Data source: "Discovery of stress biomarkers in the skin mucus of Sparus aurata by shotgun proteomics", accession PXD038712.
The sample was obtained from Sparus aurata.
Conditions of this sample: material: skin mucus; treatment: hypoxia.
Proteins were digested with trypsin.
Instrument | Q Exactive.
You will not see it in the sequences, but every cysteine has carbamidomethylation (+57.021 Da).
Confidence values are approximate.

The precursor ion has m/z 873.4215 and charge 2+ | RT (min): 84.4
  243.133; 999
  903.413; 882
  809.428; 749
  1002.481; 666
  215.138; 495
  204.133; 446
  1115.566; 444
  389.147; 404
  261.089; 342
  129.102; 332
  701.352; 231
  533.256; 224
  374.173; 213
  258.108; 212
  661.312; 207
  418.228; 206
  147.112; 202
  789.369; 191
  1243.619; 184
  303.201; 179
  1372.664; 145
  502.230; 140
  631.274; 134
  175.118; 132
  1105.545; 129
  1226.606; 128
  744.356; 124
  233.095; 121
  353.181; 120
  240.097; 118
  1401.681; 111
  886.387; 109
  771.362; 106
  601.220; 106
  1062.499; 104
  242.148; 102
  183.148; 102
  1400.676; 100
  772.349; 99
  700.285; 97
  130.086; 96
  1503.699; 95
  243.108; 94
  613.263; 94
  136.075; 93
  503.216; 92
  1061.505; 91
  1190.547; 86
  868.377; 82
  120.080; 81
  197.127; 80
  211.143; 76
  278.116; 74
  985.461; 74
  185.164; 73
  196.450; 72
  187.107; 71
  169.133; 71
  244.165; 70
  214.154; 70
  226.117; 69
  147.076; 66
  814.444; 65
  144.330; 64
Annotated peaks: 129.102: y1-H2O+, 130.086: y1-NH3+, 147.112: y1+, 187.107: y2-NH3+, 204.133: y2+, 214.154: int(QL-CO), 215.138: a2+, 233.095: int(EM-CO), 240.097: int(EQ-H2O), 242.148: int(QL), 243.108: int(NQ), 243.133: b2+, 258.108: int(EQ), 261.089: int(EM), 303.201: y3+, 374.173: b3+, 389.147: int(MEQ), 418.228: y4+, 502.230: int(MEQL), 503.216: b4+, 533.256: y5+, 613.263: b5-H2O+, 631.274: b5+, 661.312: y6+, 744.356: b6+, 771.362: y7-H2O+, 772.349: y7-NH3+, 789.369: y7+, 886.387: y8-NH3+, 903.413: y8+, 985.461: y9-NH3+, 1002.481: y9+, 1115.566: y10+, 1226.606: y11-NH3+, 1243.619: y11+, 1372.664: y12+, 1503.699: y13+
Possible identities:
  LEMEQLVNQQDDVGK [almost certain, 99%]
PTMs: none | Molecular formula: C72H120N20O28S | Monoisotopic mass: 1744.8302 Da | Mass error: -1.0 ppm | Explained intensity: 73% | Backbone bonds with an ion: 13 of 14 | From protein: Myosin-10-like (myh14, A0A671X9Y8) | Residues: 1571-1585 | Taxon: Sparus aurata | Observed mass: 1744.828 Da | Stretches of unproven order: L1-E2